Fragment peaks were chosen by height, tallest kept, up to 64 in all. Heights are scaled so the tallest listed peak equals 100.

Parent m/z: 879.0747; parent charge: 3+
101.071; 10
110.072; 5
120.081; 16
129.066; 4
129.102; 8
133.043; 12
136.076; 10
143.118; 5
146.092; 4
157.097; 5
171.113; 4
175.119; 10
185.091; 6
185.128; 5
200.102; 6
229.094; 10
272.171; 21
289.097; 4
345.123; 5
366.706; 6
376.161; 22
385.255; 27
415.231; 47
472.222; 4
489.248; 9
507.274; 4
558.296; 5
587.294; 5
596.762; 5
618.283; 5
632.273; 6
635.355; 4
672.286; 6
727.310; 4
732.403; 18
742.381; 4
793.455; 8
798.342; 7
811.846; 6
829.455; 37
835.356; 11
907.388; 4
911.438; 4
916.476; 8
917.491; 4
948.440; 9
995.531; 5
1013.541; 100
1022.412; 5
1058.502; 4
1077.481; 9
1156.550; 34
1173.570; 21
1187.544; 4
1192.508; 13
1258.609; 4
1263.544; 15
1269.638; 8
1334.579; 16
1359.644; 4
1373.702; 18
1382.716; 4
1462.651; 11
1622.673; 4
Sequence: GIFC(cam)H(cam)YLEDAAQC(cam)PSPPSYIPR, probability 70%
Fragment annotation: y(9) 1013.54, y(7)(2+) 415.23, y(7) 829.46, y(10)-17 1156.55, y(3) 385.26, y(10) 1173.57, y(2) 272.17, y(6) 732.40, b(11) 1334.58, imm F 120.08, b(10) 1263.54, b(9) 1192.51, imm C(cam) 133.04, b(12) 1462.65, b(6) 835.36, y(1) 175.12, imm Q 101.07, imm Y 136.08, b(8) 1077.48, b(7) 948.44, b(5) 672.29, b(10)(2+) 632.27, internal PS 185.09, internal AQ 200.10, b(13)(2+) 811.85, y(6)(2+) 366.71, b(9)(2+) 596.76, internal C(cam)PS 345.12, a(2) 143.12, internal PS-28 157.10, y(9)-18 995.53, y(10)(2+) 587.29, imm H 110.07, internal QC(cam) 289.10, y(9)(2+) 507.27, b(2) 171.11, y(5) 635.36, b(13) 1622.67

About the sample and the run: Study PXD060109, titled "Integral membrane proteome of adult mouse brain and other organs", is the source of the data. The sample was taken from Mus musculus. Conditions of this sample: genotype: wild type; material: kidney; extract: integral membrane fraction (carbonate-extracted); time: adult. The protease here was trypsin.